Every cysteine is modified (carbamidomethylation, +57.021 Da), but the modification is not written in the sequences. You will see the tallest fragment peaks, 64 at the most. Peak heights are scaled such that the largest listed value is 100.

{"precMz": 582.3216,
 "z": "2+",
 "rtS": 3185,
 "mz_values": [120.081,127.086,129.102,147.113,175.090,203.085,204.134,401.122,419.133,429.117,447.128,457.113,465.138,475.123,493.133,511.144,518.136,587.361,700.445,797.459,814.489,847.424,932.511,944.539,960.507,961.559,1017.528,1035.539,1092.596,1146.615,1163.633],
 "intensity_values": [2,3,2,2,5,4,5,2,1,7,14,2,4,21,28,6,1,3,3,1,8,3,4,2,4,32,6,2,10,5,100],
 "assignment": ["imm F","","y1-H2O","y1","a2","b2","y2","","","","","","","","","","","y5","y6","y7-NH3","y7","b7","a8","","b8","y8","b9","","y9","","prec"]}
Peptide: AMFNIRNIGK
Chance of being right: 99%
Modifications: none; Molecular formula: C51H86N16O13S; Calculated mass: 1162.6281 Da; Matched intensity: 66%; Cleavages seen: 8 of 9; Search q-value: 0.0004; Protein: Small ribosomal subunit protein eS1 (RPS3A, P61247); Order not fixed by the main ion series: R6-N7

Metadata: Biological source: Homo sapiens. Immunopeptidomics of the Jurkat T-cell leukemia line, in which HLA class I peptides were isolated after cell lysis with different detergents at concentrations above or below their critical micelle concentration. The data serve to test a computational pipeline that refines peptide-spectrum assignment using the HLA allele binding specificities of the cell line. Data were acquired on peptides that had not been treated with a protease. Run on Orbitrap Fusion Lumos.